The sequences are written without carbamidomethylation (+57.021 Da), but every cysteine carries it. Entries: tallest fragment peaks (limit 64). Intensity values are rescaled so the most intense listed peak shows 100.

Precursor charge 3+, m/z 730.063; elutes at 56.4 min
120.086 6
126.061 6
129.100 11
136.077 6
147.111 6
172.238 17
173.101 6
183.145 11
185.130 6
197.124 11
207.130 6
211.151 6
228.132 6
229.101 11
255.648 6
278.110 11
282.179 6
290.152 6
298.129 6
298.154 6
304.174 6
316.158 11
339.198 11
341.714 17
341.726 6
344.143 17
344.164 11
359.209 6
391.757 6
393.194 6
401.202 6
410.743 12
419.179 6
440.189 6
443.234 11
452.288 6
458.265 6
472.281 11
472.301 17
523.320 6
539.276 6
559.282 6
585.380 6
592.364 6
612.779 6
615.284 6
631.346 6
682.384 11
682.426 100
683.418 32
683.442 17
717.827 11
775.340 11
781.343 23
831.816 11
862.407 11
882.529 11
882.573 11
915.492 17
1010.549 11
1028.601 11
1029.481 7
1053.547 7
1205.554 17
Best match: IAPGLASSFDSPYTVPIISPR
How sure: firm
Modifications: none
Chemical formula: C101H158N24O30
Theoretical neutral mass: 2187.1576 Da
Matched intensity: 35%
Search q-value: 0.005
Precursor neutral mass: 2187.167 Da
Residues the ladder does not order: I1-A2, S7-Y13, T14-V15, S19-R21
Annotation: 136.077 is imm(Y), 185.130 is b2, 228.132 is y4-17^2, 282.179 is b3, 339.198 is b4, 341.714 is y6^2, 359.209 is y3, 452.288 is b5, 472.281 is y4, 523.320 is b6, 585.380 is y5, 592.364 is b7-18, 682.426 is y6, 683.418 is y6 13C, 882.529 is y8, 1028.601 is y9-17

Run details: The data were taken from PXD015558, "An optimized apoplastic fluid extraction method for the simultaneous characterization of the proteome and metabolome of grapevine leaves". The sample comes from Vitis vinifera. Conditions of this sample: material: leaf apoplastic fluid; extract: apoplastic proteins, methanol/ammonium acetate precipitated, in-gel trypsin digest. Protease: trypsin. The mass spectrometer was TripleTOF 6600.